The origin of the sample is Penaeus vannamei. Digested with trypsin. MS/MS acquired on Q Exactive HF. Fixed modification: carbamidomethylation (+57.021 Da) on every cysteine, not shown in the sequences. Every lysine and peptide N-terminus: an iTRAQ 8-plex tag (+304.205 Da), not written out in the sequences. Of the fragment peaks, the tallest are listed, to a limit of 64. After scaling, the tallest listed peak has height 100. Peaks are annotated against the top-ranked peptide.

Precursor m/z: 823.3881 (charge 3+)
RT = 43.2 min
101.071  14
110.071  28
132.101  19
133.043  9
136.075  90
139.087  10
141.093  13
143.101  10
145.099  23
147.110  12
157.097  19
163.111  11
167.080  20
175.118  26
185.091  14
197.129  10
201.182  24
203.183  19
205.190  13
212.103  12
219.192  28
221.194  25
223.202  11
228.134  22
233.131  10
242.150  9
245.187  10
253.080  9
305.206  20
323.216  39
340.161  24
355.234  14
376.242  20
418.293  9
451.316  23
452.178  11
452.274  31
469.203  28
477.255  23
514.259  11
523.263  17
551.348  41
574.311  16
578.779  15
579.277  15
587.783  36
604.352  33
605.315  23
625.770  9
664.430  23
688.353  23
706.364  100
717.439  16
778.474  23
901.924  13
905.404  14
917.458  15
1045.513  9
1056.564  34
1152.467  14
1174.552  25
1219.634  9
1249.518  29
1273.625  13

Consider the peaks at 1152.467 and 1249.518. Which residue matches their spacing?
Gap of 97.051 observed, consistent with residue mass 97.053 for proline (P).

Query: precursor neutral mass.
From (m/z − 1.00728) × 3 we get 2467.142 Da.

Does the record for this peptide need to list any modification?
No.

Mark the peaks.
175.118: y1 | 574.311: y4 | 905.404: y7 | 1152.467: y9 | 1249.518: y10 | 452.274: b1 | 551.348: b2 | 664.430: b3 | 778.474: b4 | 1056.564: b6 | 1219.634: b7 | 110.071: imm H | 133.043: imm C(cam) | 136.075: imm Y

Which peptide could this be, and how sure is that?
FVINYDYPSCSEDYVHR
Conf.: 0.99

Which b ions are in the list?
b1, b2, b3, b4, b6 and b7.

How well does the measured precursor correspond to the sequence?
The error is +0.1 ppm relative to the theoretical m/z of 823.3880.

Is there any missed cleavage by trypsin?
It has none.

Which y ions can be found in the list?
y1, y4, y7, y9 and y10.